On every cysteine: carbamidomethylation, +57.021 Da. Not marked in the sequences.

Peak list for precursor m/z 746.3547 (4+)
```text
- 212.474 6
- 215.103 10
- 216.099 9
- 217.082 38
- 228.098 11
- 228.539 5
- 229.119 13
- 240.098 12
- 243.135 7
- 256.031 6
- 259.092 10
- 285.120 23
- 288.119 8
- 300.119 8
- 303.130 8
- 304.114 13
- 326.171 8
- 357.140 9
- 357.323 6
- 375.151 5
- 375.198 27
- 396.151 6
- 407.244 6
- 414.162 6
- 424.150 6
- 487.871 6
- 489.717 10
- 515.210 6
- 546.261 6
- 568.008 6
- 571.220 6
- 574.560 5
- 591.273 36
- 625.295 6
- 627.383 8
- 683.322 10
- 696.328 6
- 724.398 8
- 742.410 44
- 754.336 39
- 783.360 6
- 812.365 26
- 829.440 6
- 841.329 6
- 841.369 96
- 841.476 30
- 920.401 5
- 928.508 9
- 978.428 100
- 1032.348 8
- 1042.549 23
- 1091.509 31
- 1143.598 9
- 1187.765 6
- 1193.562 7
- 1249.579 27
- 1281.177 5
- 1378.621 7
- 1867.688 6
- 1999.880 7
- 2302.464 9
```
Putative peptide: KKEQLDVSGGTSESSAEGTIHSYSEAER
Estimated confidence: very high
Monoisotopic mass: 2981.3850 Da; Mass error: +1.6 ppm; Matched intensity: 73%; Cleavages seen: 15 of 27; Residues whose order the peaks leave open: K1-L5, S12-E13, S14-A16, G18-T19, S24-E25, A26-R28
Fragment ions:
y8	978.428
y7	841.369
b6	742.410
y6	754.336
SE internal	217.082
y5	591.273
y9	1091.509
b7	841.476
y3	375.198
y11	1249.579
y15++	812.365
b10	1042.549
SES internal	304.114
LD internal	229.119
DV internal	215.103
y8++	489.717
b11	1143.598
b8	928.508
GGT internal	216.099
b6-H2O	724.398
SGGT internal	303.130
b5	627.383
SAE internal	288.119
y12	1378.621
y9++	546.261
y11++	625.295
y17++	920.401
GTSE internal	375.151

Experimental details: The digesting enzyme was trypsin. Spectra were acquired on Q Exactive.